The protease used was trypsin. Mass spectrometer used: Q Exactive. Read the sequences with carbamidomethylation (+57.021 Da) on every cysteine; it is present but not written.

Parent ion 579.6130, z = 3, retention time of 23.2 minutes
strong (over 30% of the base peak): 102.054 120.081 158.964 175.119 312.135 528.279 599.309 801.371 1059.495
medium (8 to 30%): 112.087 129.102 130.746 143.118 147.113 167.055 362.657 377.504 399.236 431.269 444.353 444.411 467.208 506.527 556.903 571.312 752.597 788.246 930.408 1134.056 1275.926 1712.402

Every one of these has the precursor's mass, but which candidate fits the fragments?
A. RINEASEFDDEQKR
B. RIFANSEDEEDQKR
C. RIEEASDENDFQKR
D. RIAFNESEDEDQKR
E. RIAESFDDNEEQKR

RIEEASDENDFQKR, choice C.

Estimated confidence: confident
Peak labels: {"175.119": "y1", "431.269": "y3", "399.236": "b3", "528.279": "b4", "599.309": "b5", "801.371": "b7", "930.408": "b8", "102.054": "immonium E", "112.087": "immonium R-17", "120.081": "immonium F"}